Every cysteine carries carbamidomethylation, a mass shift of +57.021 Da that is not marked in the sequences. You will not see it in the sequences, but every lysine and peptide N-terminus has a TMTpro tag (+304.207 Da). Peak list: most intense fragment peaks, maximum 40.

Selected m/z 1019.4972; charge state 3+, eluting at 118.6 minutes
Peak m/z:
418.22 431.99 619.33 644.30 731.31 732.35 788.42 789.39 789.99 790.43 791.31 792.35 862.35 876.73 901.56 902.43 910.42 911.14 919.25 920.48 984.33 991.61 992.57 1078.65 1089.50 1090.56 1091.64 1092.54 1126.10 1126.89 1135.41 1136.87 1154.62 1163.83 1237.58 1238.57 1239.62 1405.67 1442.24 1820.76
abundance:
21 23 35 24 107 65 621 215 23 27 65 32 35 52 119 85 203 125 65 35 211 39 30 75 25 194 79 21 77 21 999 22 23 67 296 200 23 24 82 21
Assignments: 731.31 = y6, 788.42 = y7 +G, 901.56 = y8 +I, 910.42 = y15++, 984.33 = y16++ +M[Oxidation], 418.22 = b1 +I, 791.31 = b5, 991.61 = b7 +AE, 1090.56 = b8 +V, 1237.58 = b9 +M[Oxidation], 619.33 = b9++, 1405.67 = b11 +PA, 876.73 = b13++ +QW[Dioxidation], 1078.65 = b16++ +EFQ, 1135.41 = b17++ +I, 1163.83 = b18++ +G, 1126.10 = b17-H2O++, 1154.62 = b18-H2O++, 732.35 = y6 isotope, 789.39 = y7 isotope, 792.35 = b5 isotope, 902.43 = y8 isotope, 992.57 = b7 isotope, 1091.64 = b8 isotope, 1238.57 = b9 isotope
Hits:
#1 ITGTNAEVM[Oxidation]PAQW[Dioxidation]EFQIGPCEGIR | toss-up

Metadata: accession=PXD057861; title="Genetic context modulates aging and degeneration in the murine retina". Species sampled: Mus musculus. Experimental condition: material: retina; mixed conditions: nine mouse strains at 4, 12 and 18 months, both sexes, plus pooled carrier channel. The protein sample was treated with trypsin for digestion. Acquired on Orbitrap Eclipse with CID. Expect fragment mass errors of up to 0.5 m/z.